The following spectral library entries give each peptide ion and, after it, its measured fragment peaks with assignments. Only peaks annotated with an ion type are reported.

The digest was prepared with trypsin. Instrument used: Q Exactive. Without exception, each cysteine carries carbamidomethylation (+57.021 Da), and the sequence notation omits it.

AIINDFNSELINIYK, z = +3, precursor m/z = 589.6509
102.055:29% Imm-E
120.082:100% Imm-F
129.103:50% y1-H2O
130.086:29% y1-NH3
136.076:45% Imm-Y
147.113:42% y1
157.134:87% a2
185.129:35% b2
199.180:21% int II-CO
215.140:6% int EL-CO
227.175:9% int II
230.077:10% int ND
243.134:9% int EL
298.213:5% b3
310.178:41% y2
341.219:21% int IIN
343.163:14% int IND
423.258:9% y3
520.275:7% y4-NH3
537.304:20% y4
650.388:26% y5
Reliability: almost certain, 99%

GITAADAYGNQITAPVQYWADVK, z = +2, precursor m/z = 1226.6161
129.102:21% y1-H2O
136.076:25% Imm-Y
143.118:25% a2
145.097:8% int TA-CO
147.113:14% y1
159.092:19% Imm-W
169.134:12% int PV-CO
171.113:19% b2
173.092:29% int TA
187.071:8% int AD
197.129:16% int PV
246.181:41% y2
254.150:31% b3-H2O
258.107:7% int AAD
272.161:13% b3
300.129:8% int GNQ
315.201:6% a4
325.188:100% b4-H2O
329.146:6% int AADA
335.133:8% int YGN
343.200:12% b4
359.156:24% int TAAD
361.208:22% y3
373.149:10% int WAD
386.239:6% a5
414.237:11% b5
432.246:34% y4
488.252:34% int PVQY
511.252:7% b6-H2O
582.290:11% b7-H2O
600.297:11% b7
618.326:51% y5
674.327:15% int PVQYW
745.361:22% b8-H2O
781.388:37% y6
909.435:12% y7
1105.565:82% y9
1159.570:8% y10-NH3
1176.598:32% y10
1277.643:38% y11
Reliability: almost certain, 99%

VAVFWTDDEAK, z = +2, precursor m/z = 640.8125
102.055:15% Imm-E
120.081:61% Imm-F
129.102:39% y1-H2O
130.086:16% y1-NH3
143.118:56% a2
147.113:28% y1
159.092:24% Imm-W
171.113:100% b2
200.139:9% y2-H2O
217.081:6% int TD
218.151:16% y2
245.076:7% int DE
247.143:4% int VF
270.181:19% b3
306.160:9% int FW-CO
316.113:4% int DEA
329.182:11% y3-H2O
330.165:12% y3-NH3
332.109:8% int TDD
334.156:14% int FW
347.191:10% y3
461.152:5% int TDDE
462.215:17% y4
518.190:4% int WTDD
577.244:10% y5
678.293:47% y6
864.373:34% y7
1011.450:20% y8
Reliability: almost certain, 99%